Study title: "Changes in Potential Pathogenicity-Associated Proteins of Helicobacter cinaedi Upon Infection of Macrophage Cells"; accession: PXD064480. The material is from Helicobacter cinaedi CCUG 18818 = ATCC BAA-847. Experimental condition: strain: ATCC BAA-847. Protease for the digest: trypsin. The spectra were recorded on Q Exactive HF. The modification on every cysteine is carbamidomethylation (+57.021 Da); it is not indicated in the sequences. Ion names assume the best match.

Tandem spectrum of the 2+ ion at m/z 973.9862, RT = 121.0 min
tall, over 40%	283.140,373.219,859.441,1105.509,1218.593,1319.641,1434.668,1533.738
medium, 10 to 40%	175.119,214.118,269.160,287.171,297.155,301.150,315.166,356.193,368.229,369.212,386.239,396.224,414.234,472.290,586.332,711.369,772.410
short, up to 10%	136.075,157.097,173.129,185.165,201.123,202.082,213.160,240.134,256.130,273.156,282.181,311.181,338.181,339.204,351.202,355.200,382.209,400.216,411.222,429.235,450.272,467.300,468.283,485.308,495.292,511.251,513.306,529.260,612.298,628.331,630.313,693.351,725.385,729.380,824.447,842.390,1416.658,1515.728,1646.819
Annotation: {"175.119": "y1 +R", "373.219": "y3 +PT", "472.290": "y4 +V", "586.332": "y5 +N", "772.410": "y6 +W", "859.441": "y7 +S", "1105.509": "y9 +MD", "1218.593": "y10 +I", "1319.641": "y11 +T", "1434.668": "y12 +D", "1533.738": "y13 +V", "1646.819": "y14 +I", "157.097": "b2 +VG", "214.118": "b3 +G", "301.150": "b4 +S", "414.234": "b5 +I", "513.306": "b6 +V", "628.331": "b7 +D", "729.380": "b8 +T", "356.193": "y3-17", "1416.658": "y12-18", "1515.728": "y13-18", "283.140": "b4-18", "396.224": "b5-18", "495.292": "b6-18", "711.369": "b8-18", "824.447": "b9-18", "273.156": "a4", "386.239": "a5", "485.308": "a6", "173.129": "int(SI-28)", "185.165": "int(IV-28)", "201.123": "int(SI)", "202.082": "int(GGS)", "213.160": "int(IV)", "315.166": "int(GGSI)", "429.235": "int(IVDT)"}
Candidate sequences:
1. VGGSIVDTIMDSWNVPTR: 0.99
Mods: none; Monoisotopic mass: 1945.9568 Da; Precursor mass error: +0.6 ppm; Matched intensity: 82%; From protein: Multifunctional fusion protein (rpoB, A0ABN0B7Z4); Observed mass: 1945.958 Da; Residues whose order the peaks leave open: V1-G2, M10-D11, P16-T17